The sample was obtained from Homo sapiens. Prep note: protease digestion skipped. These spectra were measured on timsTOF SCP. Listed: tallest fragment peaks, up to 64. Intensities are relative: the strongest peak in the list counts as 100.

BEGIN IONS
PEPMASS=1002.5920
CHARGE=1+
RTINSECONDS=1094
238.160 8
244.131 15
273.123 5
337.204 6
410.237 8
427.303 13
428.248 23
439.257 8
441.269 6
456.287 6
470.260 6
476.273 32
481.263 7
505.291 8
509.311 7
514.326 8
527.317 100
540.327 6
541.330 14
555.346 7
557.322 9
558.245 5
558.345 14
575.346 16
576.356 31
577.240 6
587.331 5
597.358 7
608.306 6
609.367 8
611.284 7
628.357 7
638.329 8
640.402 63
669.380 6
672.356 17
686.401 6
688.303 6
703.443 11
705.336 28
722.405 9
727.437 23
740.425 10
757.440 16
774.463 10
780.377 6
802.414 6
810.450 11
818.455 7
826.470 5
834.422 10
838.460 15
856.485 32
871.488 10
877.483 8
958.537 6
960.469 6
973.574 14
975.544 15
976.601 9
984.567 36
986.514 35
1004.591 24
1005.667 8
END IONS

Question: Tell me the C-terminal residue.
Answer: K (lysine).

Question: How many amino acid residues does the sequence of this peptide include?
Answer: 9 residues.

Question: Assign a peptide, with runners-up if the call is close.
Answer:
#1 AIDKVLSEK (prob. 0.99)

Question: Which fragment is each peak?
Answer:
m/z 244.131: DK internal
m/z 410.237: b4-H2O
m/z 428.248: b4
m/z 456.287: IDKV internal
m/z 476.273: y4
m/z 509.311: b5-H2O
m/z 527.317: b5
m/z 557.322: y5-H2O
m/z 575.346: y5
m/z 640.402: b6
m/z 686.401: y6-NH3
m/z 703.443: y6
m/z 727.437: b7
m/z 818.455: y7
m/z 838.460: b8-H2O
m/z 856.485: b8
m/z 984.567: p-H2O